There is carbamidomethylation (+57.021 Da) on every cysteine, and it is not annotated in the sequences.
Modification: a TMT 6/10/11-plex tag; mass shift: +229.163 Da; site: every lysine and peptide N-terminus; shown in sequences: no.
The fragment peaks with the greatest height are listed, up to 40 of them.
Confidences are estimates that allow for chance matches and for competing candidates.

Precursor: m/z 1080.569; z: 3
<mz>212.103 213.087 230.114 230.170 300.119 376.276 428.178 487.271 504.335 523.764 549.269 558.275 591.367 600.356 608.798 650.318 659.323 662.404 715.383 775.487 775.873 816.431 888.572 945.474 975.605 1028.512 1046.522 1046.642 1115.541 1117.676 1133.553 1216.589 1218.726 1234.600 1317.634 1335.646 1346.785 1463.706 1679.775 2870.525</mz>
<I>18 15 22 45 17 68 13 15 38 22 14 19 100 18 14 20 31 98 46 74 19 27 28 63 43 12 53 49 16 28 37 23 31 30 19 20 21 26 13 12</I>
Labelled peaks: {"376.276": "y1 +K", "504.335": "y2 +Q", "591.367": "y3 +S", "662.404": "y4 +A", "775.487": "y5 +L", "888.572": "y6 +L", "975.605": "y7 +S", "1046.642": "y8 +A", "1117.676": "y9 +A", "1218.726": "y10 +T", "1346.785": "y11 +Q", "487.271": "b2 +EQ", "600.356": "b3 +L", "715.383": "b4 +D", "816.431": "b5 +T", "945.474": "b6 +E", "1046.522": "b7 +T", "1133.553": "b8 +S", "1234.600": "b9 +T", "1335.646": "b10 +T", "1463.706": "b11 +Q", "1679.775": "b13 +SE", "1028.512": "b7-H2O", "1115.541": "b8-H2O", "1216.589": "b9-H2O", "1317.634": "b10-H2O", "212.103": "internal-TQ-H2O", "230.114": "internal-TQ", "230.170": "whole tag"}
Top hit: EQLDTETSTTQSETIQTAASLLASQK (prob. 0.99)
PTMs: only the fixed ones
Bond coverage: 22 of 25
Protein's organism: Homo sapiens
Order taken from the database: E1-Q2, S12-E13, T14-I15

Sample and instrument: Sampled organism(s): Homo sapiens. The sample: material: lung tissue; clinical group: never-smoker lung adenocarcinoma without EGFR or ALK alteration; extract: tryptic peptides, high-pH reversed-phase fraction, global proteome; fraction: 9. Proteolysis: trypsin. Fragment spectra were generated by HCD and measured on Q Exactive.